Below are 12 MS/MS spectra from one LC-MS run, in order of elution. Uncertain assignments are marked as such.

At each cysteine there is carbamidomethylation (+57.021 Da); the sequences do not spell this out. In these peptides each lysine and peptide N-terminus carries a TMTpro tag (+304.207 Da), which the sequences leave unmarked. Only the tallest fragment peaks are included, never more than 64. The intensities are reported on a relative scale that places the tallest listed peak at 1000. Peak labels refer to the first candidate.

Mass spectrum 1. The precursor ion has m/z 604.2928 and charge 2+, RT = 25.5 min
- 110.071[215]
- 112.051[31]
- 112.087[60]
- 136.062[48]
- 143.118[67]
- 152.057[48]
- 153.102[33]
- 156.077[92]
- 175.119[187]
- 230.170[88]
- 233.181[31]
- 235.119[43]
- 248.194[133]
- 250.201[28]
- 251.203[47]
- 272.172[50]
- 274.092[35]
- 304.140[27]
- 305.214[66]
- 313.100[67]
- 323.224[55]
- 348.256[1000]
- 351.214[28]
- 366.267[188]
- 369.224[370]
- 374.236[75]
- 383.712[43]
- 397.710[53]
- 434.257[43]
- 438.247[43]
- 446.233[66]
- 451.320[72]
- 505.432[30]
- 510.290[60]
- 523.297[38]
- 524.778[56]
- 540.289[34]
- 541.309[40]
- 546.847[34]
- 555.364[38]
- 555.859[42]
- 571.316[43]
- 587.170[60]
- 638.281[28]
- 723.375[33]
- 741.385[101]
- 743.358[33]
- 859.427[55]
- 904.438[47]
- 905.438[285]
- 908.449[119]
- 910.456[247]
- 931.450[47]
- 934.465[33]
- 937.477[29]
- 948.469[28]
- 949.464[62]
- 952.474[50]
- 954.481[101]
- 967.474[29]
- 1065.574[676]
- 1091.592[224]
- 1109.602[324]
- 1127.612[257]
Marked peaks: none made
Assignment: none found

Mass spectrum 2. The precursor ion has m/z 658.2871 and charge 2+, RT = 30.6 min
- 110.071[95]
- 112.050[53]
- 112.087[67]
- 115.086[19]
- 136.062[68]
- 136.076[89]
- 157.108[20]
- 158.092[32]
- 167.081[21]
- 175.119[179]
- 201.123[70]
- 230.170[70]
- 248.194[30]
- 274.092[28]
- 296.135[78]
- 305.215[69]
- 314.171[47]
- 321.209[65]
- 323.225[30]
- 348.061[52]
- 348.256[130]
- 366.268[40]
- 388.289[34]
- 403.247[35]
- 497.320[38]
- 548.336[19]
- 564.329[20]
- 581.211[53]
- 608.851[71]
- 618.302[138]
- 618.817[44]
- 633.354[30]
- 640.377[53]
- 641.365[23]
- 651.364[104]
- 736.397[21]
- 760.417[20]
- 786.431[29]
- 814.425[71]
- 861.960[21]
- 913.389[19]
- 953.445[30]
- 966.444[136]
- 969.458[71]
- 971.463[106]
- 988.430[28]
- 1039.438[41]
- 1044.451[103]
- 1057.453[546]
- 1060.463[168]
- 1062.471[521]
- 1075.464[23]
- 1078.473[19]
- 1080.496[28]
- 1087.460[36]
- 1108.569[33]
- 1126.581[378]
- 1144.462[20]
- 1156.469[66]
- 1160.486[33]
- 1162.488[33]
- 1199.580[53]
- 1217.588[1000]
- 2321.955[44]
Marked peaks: [(112.087, "imm. R-NH3"), (136.076, "imm. Y"), (157.108, "y1-H2O"), (158.092, "y1-NH3"), (175.119, "y1"), (305.215, "cleaved tag"), (564.329, "b3"), (633.354, "b4-H2O"), (651.364, "b4"), (786.431, "a5"), (814.425, "b5")]
Assignment: STASYCS[+79.9663]R [favoured, 70%]

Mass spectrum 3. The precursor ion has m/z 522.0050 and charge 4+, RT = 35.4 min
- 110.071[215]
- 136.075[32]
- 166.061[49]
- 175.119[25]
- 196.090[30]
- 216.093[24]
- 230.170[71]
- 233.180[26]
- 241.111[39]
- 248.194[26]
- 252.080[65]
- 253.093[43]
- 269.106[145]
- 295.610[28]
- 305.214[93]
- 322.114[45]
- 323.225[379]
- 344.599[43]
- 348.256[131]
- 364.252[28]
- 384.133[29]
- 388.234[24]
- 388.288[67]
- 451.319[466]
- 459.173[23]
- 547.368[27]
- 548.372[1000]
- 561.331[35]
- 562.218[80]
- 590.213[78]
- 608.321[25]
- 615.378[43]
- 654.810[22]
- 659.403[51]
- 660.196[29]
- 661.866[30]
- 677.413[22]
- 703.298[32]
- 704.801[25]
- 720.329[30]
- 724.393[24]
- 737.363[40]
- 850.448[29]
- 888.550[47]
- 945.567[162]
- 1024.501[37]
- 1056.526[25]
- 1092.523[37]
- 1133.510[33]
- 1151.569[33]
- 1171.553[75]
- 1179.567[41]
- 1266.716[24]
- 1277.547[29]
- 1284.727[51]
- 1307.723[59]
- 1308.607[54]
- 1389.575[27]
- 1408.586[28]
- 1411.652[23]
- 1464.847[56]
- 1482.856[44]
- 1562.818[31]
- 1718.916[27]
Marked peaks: [(110.071, "imm. H"), (305.214, "cleaved tag"), (451.319, "y1"), (548.372, "y2"), (659.403, "y3-H2O"), (677.413, "y3"), (704.801, "b9^2+"), (720.329, "b10-H3PO4^2+"), (1408.586, "b9")]
Assignment: MHDS[+79.9663]HLSSEEPK [uncertain, 40%]; MHDSHLS[+79.9663]SEEPK [outside chance, 35%]; MHDSHLSS[+79.9663]EEPK [outside chance, 15%]
The doubt is over which residue is modified.

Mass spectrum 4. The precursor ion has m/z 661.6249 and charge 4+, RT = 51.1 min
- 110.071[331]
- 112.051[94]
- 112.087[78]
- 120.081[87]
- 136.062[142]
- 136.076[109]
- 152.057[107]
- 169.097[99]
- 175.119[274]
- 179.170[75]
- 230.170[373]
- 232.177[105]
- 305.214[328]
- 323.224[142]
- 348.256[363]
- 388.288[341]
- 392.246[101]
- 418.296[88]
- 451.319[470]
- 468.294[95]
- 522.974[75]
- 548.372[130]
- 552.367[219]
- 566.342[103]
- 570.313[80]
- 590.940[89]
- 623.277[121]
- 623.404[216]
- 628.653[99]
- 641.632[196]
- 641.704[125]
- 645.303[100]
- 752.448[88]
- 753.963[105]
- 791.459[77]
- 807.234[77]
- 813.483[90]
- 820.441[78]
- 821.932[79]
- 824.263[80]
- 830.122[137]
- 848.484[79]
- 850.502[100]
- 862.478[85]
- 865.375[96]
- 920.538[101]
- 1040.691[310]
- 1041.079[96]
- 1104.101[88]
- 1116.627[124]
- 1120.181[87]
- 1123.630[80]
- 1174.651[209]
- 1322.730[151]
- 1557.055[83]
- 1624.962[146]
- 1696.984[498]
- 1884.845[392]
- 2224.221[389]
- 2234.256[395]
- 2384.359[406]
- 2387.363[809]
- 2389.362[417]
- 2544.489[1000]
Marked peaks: [(305.214, "cleaved tag"), (451.319, "y1"), (468.294, "b3-H3PO4^2+"), (552.367, "y2"), (623.404, "y3"), (752.448, "y4"), (813.483, "b6-H3PO4^2+"), (862.478, "b6^2+"), (920.538, "y6")]
Assignment: KES[+79.9663]KEEAPEATK [probable, 95%]
Protein match: Microtubule-associated protein 1B (Map1b, P15205)
Residues: 559-570
Species: Rattus norvegicus

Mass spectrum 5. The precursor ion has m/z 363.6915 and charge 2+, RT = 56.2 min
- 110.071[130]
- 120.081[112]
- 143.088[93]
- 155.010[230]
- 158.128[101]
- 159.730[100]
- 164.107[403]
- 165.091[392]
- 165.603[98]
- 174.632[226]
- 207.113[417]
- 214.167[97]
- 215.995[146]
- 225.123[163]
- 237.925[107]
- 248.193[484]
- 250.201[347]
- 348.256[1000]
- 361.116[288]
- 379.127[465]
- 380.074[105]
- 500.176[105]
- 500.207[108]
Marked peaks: none made
Assignment: no reliable match

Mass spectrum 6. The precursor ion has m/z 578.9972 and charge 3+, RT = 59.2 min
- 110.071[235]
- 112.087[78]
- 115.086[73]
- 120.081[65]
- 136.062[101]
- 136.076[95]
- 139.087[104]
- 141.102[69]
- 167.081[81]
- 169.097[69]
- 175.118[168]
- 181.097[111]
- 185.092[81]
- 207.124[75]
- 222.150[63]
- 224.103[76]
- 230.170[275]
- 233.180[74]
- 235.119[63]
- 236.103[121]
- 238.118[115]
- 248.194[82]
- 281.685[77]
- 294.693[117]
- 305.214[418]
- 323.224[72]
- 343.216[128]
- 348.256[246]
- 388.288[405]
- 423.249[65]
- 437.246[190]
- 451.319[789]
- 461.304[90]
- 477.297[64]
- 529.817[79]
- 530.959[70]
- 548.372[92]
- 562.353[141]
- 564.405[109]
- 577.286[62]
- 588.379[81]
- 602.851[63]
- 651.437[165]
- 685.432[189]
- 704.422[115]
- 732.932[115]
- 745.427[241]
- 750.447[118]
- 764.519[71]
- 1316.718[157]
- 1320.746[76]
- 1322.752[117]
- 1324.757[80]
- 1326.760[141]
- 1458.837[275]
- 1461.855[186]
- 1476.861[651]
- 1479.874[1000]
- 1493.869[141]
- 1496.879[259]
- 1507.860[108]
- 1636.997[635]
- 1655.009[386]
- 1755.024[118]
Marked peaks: [(112.087, "imm. R-NH3"), (281.685, "b2^2+"), (305.214, "cleaved tag"), (437.246, "b5-H3PO4^2+"), (451.319, "y1"), (564.405, "y2"), (577.286, "b7-H2O^2+"), (651.437, "y3"), (745.427, "b4-H3PO4"), (764.519, "y4")]
Assignment: TRNS[+79.9663]QLSLK [probable, 90%]
Protein match: WAS/WASL-interacting protein family member 3 (Wipf3, Q9Z0G8)
Residues: 474-482
Species: Rattus norvegicus

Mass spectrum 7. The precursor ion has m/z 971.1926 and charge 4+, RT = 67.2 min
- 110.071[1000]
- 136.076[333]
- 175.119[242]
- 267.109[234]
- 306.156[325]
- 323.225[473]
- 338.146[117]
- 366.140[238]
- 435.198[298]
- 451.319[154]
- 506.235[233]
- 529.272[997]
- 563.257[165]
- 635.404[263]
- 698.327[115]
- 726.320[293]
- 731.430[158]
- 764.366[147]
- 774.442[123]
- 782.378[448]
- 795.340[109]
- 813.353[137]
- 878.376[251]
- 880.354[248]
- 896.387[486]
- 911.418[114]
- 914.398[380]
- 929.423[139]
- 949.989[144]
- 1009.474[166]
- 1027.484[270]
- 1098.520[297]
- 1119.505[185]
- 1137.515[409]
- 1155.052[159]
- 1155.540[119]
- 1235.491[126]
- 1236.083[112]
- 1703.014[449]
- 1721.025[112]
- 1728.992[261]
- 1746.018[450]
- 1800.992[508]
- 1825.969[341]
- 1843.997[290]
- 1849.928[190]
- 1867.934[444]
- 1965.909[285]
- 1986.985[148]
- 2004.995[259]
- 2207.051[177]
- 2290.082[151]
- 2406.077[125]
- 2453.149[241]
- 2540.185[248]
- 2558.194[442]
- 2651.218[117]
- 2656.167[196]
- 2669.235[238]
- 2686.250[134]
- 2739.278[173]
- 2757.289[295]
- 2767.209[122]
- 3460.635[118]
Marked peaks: none made
Assignment: no confident match

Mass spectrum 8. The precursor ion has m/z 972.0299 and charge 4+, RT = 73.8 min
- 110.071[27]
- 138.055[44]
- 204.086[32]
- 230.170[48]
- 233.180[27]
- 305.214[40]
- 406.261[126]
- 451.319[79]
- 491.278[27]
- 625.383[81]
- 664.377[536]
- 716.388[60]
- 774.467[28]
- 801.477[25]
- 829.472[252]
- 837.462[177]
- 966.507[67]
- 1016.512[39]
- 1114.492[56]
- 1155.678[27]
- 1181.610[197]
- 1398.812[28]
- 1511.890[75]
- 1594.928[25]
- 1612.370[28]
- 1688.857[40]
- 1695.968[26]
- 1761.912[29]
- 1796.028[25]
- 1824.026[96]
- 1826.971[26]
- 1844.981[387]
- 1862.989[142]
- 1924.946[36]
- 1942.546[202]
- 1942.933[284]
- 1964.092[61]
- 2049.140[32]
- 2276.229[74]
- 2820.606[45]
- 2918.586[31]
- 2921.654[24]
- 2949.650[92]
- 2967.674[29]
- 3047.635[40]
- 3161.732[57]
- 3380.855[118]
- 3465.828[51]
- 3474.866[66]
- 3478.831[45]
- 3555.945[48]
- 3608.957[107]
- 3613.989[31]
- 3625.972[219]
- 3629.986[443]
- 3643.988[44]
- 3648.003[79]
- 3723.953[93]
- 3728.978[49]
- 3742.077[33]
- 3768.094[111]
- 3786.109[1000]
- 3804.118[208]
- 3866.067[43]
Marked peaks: [(305.214, "cleaved tag"), (406.261, "b1"), (451.319, "y1"), (625.383, "y3"), (774.467, "b5"), (837.462, "y5"), (966.507, "y6"), (1155.678, "b8"), (1398.812, "y7"), (1511.890, "y8"), (1594.928, "y9-H3PO4"), (1695.968, "b13"), (1796.028, "a14"), (1824.026, "b14"), (1964.092, "y13-H3PO4"), (2049.140, "b16"), (2276.229, "b19-H3PO4")]
Assignment: TPALSPQRPLTTQQPQSGT[+79.9663]LKEPDSSK [uncertain, 45%]; TPALSPQRPLTTQQPQS[+79.9663]GTLKEPDSSK [uncertain, 45%]
The doubt is over which residue is modified.
Protein match: Synapsin-2 (Syn2, Q63537)
Residues: 422-448
Species: Rattus norvegicus

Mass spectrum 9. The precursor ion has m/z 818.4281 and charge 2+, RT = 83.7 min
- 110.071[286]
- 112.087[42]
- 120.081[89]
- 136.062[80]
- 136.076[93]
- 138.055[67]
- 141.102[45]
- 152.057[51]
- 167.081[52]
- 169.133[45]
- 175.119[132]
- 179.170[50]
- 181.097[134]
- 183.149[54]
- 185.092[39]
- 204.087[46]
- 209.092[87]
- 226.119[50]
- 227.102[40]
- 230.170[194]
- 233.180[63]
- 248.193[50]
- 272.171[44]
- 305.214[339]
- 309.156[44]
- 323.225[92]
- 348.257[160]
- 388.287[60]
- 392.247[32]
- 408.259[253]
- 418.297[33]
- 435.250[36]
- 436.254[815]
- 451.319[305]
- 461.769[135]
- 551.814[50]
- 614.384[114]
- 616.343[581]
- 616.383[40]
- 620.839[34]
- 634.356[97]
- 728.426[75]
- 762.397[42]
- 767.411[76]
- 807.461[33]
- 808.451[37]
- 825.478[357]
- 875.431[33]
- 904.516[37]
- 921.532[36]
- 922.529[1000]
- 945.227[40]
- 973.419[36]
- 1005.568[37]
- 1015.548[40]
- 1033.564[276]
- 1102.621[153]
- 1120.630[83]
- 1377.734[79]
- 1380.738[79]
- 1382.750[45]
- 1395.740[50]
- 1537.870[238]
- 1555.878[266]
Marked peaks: [(136.076, "imm. Y"), (305.214, "cleaved tag"), (309.156, "int(PPN)"), (408.259, "a1"), (436.254, "b1"), (451.319, "y1"), (461.769, "y5^2+"), (551.814, "y7-H3PO4^2+"), (614.384, "y2"), (616.343, "b3-H3PO4"), (728.426, "y3"), (808.451, "y4-NH3"), (825.478, "y4"), (922.529, "y5"), (1005.568, "y6-H3PO4"), (1102.621, "y7-H3PO4")]
Assignment: MPT[+79.9663]PPNYK [secure, 99%]
Protein match: Transketolase (Tkt, P50137)
Residues: 303-310
Species: Rattus norvegicus

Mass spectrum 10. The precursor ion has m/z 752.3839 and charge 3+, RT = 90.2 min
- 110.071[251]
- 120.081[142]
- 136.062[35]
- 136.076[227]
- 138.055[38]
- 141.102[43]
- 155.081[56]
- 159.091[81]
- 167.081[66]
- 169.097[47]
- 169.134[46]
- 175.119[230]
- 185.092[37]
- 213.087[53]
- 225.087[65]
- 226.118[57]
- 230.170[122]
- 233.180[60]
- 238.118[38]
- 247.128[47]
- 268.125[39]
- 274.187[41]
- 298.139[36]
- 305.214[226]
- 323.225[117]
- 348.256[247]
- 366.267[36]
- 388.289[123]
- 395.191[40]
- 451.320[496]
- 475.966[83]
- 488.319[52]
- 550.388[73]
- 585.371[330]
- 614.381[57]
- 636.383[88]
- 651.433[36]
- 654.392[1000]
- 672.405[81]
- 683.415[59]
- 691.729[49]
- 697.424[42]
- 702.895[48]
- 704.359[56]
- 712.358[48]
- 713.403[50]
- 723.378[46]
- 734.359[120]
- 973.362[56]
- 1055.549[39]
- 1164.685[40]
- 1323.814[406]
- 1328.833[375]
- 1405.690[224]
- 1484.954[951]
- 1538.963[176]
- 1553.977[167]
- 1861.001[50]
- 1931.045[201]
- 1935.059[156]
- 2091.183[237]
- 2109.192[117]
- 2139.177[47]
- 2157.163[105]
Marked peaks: none made
Assignment: unidentified

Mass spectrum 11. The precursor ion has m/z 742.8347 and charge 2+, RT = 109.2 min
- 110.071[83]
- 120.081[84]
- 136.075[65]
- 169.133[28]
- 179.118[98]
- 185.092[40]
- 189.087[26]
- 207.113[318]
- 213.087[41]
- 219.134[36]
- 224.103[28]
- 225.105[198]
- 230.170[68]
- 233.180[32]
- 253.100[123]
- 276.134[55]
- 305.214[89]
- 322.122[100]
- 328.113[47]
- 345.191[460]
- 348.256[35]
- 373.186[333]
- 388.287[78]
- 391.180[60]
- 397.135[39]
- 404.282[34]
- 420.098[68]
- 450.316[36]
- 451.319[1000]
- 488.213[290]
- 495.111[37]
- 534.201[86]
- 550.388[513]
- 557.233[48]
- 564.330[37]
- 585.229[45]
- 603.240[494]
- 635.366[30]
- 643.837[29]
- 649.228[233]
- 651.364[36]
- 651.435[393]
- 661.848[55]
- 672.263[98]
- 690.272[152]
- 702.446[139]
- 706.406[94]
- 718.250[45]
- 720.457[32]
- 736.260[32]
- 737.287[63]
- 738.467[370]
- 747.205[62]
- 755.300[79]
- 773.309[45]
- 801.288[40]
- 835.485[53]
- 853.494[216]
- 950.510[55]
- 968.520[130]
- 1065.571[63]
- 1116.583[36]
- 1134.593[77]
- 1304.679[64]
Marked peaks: none made
Assignment: unknown

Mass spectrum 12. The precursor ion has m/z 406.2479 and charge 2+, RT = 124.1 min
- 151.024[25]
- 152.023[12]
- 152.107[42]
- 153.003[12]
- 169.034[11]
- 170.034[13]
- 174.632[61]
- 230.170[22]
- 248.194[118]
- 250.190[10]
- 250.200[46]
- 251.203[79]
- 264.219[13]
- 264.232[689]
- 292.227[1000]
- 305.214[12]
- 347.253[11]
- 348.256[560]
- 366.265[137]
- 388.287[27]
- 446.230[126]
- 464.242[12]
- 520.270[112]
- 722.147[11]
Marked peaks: none made
Assignment: no confident match

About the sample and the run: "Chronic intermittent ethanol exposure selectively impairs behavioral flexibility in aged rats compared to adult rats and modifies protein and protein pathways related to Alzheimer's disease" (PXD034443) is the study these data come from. Species: Rattus norvegicus. The digestion used trypsin. Tandem mass spectra were obtained on Q Exactive HF.